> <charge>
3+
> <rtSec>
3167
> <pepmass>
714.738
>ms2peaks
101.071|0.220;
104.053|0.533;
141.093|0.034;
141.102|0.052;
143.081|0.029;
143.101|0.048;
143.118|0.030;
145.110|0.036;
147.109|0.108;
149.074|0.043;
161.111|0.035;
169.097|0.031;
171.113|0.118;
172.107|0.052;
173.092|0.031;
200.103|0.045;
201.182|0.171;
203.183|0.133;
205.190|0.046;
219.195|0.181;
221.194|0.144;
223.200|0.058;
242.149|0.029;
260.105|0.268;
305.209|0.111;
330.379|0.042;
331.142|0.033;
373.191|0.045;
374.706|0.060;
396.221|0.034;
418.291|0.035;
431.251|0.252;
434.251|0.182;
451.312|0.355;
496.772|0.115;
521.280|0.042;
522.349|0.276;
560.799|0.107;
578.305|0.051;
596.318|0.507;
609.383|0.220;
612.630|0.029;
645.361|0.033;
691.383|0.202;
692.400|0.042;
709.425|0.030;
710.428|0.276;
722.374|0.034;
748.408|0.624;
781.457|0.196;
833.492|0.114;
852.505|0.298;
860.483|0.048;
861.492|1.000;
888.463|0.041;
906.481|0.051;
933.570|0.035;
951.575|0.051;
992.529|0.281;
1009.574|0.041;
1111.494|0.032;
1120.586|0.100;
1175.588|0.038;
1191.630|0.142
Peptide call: (itraq8)-ESGLGLM(ox)QAVANSLK(itraq8)
Reliability: 99%
Close rivals: none
Bonds covered: 7 of 14
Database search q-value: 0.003
Protein match: Thioredoxin domain-containing protein (PCOR1329_LOCUS47370, A0ABN9UCN9)
Residues: 152-166
Precursor neutral mass: 2141.192 Da
Order not fixed by the main ion series: M7-L14
Marked peaks: 451.312 [y1 +K(itraq8)] | 434.251 [b1 +(itraq8)-E] | 521.280 [b2 +S] | 578.305 [b3 +G] | 691.383 [b4 +L] | 748.408 [b5 +G] | 861.492 [b6 +L] | 833.492 [a6] | 242.149 [internal AVA] | 101.071 [Imm-Q] | 104.053 [Imm-M] | 305.209 [tag ion]

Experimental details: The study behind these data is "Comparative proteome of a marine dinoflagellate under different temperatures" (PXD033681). Sample origin: Prorocentrum donghaiense. Trizol protein extraction, reduction/alkylation, trypsin digestion, C18 desalting, iTRAQ 8-plex labelling, high-pH reversed-phase fractionation, nano-LC-MS/MS on a Q Exactive. The sample: material: cells; medium: K medium in filtered seawater (30 psu); itraq mix: 19, 22, 25 and 28 °C, two biological replicates each. Peptides were produced with trypsin as the protease. Run on Q Exactive, fragmented with HCD.